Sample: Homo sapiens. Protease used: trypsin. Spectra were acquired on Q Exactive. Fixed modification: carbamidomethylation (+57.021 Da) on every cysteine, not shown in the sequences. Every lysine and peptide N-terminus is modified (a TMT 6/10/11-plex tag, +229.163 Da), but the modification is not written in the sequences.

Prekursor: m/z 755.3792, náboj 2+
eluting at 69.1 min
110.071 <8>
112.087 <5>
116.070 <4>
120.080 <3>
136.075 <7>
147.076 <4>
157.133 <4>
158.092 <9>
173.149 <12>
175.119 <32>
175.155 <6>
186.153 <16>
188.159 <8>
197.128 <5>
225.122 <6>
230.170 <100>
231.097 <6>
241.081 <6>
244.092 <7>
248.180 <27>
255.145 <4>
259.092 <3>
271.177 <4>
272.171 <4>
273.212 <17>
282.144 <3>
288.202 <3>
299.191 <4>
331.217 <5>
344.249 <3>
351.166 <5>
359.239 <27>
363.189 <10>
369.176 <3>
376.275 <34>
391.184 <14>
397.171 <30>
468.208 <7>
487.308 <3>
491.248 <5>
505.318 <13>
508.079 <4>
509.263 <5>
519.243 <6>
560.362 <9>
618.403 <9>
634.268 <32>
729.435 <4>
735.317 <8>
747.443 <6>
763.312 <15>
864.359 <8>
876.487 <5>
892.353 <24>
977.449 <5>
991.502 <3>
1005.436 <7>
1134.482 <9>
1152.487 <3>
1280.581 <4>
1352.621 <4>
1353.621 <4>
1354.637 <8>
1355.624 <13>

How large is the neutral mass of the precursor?
Applying (m/z − 1.00728) × 2 yields 1508.744 Da.

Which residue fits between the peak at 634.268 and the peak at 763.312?
The two peaks differ by 129.044; this matches glutamate (E), residue mass 129.043.

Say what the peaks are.
230.170 = cleaved tag | 376.275 = y1 | 487.308 = y2-18 | 491.248 = a2 | 505.318 = y2 | 519.243 = b2 | 618.403 = y3 | 634.268 = b3 | 729.435 = y4-18 | 735.317 = a4 | 747.443 = y4 | 763.312 = b4 | 864.359 = a5 | 876.487 = y5 | 892.353 = b5 | 977.449 = a6 | 1005.436 = b6 | 1134.482 = b7

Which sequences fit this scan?
CQ(+0.98)DEELEK - very high

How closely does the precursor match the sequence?
m/z (calc) = 755.3790; error = +0.3 ppm.

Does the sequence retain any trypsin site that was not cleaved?
No.